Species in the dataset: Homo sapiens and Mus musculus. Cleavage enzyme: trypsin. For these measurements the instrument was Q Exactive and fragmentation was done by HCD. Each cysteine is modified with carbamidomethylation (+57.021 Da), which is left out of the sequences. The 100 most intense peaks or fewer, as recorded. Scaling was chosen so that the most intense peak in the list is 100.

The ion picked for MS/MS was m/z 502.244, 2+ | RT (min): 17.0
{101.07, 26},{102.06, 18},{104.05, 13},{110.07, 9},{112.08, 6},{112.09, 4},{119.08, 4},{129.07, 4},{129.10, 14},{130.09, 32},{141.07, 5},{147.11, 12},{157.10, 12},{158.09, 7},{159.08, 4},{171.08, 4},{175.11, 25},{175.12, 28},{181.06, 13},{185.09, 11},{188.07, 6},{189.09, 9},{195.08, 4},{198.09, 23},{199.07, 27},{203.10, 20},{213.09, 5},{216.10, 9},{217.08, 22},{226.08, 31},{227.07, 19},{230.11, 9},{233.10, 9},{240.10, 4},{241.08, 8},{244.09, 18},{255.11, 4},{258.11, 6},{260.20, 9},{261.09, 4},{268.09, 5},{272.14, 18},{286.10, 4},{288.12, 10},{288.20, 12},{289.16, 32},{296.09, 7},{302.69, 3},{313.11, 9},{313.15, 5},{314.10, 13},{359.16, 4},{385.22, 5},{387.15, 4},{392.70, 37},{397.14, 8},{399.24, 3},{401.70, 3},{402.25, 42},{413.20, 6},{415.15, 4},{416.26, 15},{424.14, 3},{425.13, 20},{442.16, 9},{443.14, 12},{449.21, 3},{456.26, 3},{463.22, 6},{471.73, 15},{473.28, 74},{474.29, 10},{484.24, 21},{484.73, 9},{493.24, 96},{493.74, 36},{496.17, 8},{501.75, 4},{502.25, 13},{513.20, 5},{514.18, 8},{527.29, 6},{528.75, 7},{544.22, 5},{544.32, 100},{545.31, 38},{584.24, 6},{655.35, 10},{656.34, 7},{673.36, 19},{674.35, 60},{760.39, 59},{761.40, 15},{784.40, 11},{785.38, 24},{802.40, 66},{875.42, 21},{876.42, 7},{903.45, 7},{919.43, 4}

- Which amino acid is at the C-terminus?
  Residue: arginine (R).

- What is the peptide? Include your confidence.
  QDSEAAINR
Estimated confidence: very high

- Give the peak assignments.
  544.32 y5, 493.24 p-H2O++, 473.28 y4, 760.39 y7, 402.25 y3, 493.74 p-H2O++ M+1, 289.16 y2, 226.08 b2-H2O, 175.12 y1, 199.07 internal SE-H2O, 101.07 a1, 217.08 internal SE, 875.42 y8, 227.07 b2-NH3, 673.36 y6, 102.06 imm. E, 272.14 y2-NH3, 244.09 b2, 761.40 y7 M+1, 314.10 b3-NH3, 443.14 b4-NH3, 655.35 y6-H2O, 288.12 internal SEA, 474.29 y4 M+1, 313.11 b3-H2O, 189.09 internal SE-CO, 216.10 a2, 442.16 b4-H2O, 514.18 b5-NH3, 876.42 y8 M+1, 158.09 y1-NH3, 656.34 y6-NH3, 527.29 y5-NH3, 584.24 b6-H2O, 385.22 y3-NH3, 513.20 b5-H2O, 112.09 imm. R-NH3, 359.16 internal SEAA, 456.26 y4-NH3

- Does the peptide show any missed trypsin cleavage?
  None were missed.

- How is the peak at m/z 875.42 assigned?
  m/z 875.42 is due to y8, that is, the last 8 residues (DSEAAINR), charge 1+.

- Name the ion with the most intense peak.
  m/z 544.32 is due to y5, that is, the last 5 residues (AAINR), charge 1+.

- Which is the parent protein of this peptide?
  Ferritin heavy chain (FTH1, P02794, Homo sapiens), residues 15 to 23.